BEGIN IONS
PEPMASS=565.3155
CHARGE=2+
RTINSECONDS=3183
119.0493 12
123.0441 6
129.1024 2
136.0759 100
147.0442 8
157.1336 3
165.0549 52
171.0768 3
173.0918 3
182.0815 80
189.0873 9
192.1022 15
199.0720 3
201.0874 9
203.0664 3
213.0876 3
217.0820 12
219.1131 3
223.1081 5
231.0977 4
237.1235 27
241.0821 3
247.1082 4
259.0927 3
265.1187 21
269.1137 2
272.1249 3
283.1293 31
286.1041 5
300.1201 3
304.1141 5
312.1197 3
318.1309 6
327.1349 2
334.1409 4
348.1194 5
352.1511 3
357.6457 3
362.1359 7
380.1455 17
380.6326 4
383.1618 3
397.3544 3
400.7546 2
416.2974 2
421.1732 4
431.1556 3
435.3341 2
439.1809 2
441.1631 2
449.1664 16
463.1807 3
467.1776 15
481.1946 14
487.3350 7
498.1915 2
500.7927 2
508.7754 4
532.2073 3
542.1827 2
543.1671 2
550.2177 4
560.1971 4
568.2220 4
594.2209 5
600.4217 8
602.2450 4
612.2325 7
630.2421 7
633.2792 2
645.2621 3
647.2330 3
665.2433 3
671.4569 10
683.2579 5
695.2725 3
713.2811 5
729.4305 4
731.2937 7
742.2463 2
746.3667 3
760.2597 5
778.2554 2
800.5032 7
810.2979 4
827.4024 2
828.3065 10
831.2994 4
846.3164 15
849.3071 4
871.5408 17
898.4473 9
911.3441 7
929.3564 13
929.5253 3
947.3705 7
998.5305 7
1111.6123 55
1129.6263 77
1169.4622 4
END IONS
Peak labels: 416.2974 [y3+], 487.3350 [y4+], 600.4217 [y5+], 671.4569 [y6+], 800.5032 [y7+], 400.7546 [y7++], 871.5408 [y8+], 500.7927 [y9++], 259.0927 [b2+], 998.5305 [b9+], 241.0821 [b2-H2O+], 312.1197 [b3-H2O+], 441.1631 [b4-H2O+], 231.0977 [a2+], 1129.6263 [precursor+]
Possible sequences: {"EEAEALAKRL": "90%"}
Modified residues: none
Error: +2.3 ppm
Intensity explained: 16%
Bond coverage: 8 of 9
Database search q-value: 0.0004
Source protein: Ras-related protein Rab-23 (RAB23, Q9ULC3)
Protein positions: 134-143
Order taken from the database: K8-R9
Probable second peptide in the scan: YTDSYTDTY, 2+, precursor 564.72. Ions: 182.0815 [y1+], 265.1187 [b2+], 283.1293 [y2+], 380.1455 [b3+], 467.1776 [b4+], 630.2421 [b5+], 731.2937 [b6+], 846.3164 [b7+], 947.3705 [b8+]

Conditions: Sample from Homo sapiens. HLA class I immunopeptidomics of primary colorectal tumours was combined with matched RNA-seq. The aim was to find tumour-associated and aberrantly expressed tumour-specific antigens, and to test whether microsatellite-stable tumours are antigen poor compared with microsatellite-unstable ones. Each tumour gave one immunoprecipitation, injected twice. Sample conditions: material: primary tumor tissue (colon); clinical group: colorectal signet ring cell carcinoma; extract: HLA class I peptides (W6/32 immunoprecipitation). The peptides were measured without protease digestion. Spectra from Orbitrap Ascend.